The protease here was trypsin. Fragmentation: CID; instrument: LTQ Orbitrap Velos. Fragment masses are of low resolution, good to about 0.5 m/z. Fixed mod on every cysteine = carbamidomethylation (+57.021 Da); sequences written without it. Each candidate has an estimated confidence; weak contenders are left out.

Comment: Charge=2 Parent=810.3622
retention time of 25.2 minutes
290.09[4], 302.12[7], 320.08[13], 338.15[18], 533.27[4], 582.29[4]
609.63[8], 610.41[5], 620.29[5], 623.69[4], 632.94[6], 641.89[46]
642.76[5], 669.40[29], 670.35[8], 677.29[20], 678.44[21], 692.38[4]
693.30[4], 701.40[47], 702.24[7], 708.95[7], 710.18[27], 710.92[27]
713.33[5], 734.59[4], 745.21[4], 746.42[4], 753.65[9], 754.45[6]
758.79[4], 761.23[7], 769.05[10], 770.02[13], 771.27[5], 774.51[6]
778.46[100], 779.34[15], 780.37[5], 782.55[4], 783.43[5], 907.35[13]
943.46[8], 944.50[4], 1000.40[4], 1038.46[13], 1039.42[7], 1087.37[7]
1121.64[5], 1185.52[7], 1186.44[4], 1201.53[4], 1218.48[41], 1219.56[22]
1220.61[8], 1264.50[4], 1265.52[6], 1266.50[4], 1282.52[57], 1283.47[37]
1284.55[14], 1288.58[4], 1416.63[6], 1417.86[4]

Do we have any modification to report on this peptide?
Yes. Present: oxidation on M5.

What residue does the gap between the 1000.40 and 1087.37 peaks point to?
The gap amounts to 86.97; the matching residue is serine (S) at residue mass 87.03.

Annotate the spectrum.
y5 = 533.27, y6 +S = 620.29, y7 +G = 677.29, y9 +TE = 907.35, y10 +M = 1038.46, y11 +M[Oxidation] = 1185.52, y12 +P = 1282.52, y12^2 = 641.89, y13^2 +H = 710.18, y14^2 +S = 753.65, b3 +LSH = 338.15, b5 +PM[Oxidation] = 582.29, b6 +M = 713.33, b8 +TE = 943.46, b9 +G = 1000.40, b10 +S = 1087.37, b12 +SN = 1288.58, b13 +Q = 1416.63, y12-H2O = 1264.50, y12-NH3 = 1265.52, y13-H2O^2 = 701.40, b3-H2O = 320.08, b8 isotope = 944.50, y10 isotope = 1039.42, y11 isotope = 1186.44, y12-NH3 isotope = 1266.50, y12 isotope = 1283.47

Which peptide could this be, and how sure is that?
LSHPM[Oxidation]MTEGSSNQGK
Reliability: 0.95

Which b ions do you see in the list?
b3, b5, b6, b8, b9, b10, b12 and b13.

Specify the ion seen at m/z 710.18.
m/z 710.18 = y13^2; the last 13 residues (HPMMTEGSSNQGK), charge 2+.

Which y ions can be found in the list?
y5, y6, y7, y9, y10, y11, y12, y13 and y14.

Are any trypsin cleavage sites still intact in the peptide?
Count: 0.